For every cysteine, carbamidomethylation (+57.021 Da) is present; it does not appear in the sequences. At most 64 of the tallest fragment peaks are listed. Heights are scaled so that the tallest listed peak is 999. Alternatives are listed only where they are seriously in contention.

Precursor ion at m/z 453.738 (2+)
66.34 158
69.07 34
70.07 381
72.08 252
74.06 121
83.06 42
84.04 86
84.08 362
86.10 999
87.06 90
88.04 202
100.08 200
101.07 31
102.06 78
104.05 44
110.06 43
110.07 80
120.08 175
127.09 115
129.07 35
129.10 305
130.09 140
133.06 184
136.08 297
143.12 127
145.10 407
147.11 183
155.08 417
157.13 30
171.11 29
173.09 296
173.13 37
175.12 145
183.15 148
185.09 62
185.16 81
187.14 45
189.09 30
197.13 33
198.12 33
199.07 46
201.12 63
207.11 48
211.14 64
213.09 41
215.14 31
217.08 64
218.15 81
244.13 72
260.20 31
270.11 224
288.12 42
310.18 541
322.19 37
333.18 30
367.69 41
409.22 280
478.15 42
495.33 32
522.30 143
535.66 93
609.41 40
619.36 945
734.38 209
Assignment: ATDPISFR (0.99)
Mods: none | Calculated mass: 905.4607 Da | Matched intensity: 63% | Bond coverage: 6 of 7 | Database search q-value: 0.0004 | Protein match: Uncharacterized protein (GL50803_008726, A8BUF3) | Residues: 681-688 | Taxon: Giardia intestinalis | Order not shown by the fragments: A1-T2
Peak labels: 70.07 [imm(P)], 74.06 [imm(T)], 86.10 [imm(L/I)], 88.04 [imm(D)], 120.08 [imm(F)], 145.10 [a2], 155.08 [b2-H2O], 173.09 [b2], 173.13 [internal IS-CO], 175.12 [y1], 183.15 [internal PI-CO], 185.09 [internal DP-CO], 189.09 [internal TD-CO], 199.07 [internal TD-H2O], 201.12 [internal IS], 211.14 [internal PI], 213.09 [internal DP], 217.08 [internal TD], 270.11 [b3-H2O], 288.12 [b3], 310.18 [y5^2], 322.19 [y2], 367.69 [y6^2], 409.22 [y3], 522.30 [y4], 619.36 [y5], 734.38 [y6]

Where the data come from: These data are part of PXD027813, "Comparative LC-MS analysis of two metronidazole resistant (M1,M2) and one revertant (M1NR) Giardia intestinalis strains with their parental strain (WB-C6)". The sample derives from Giardia lamblia ATCC 50803. Sample details: material: trophozoite cells; medium: TYI-S-33; strain: WB-C6; genotype: parental, metronidazole sensitive. Peptides were produced with trypsin as the protease. Fragmentation was carried out by HCD, with Q Exactive Plus as the instrument.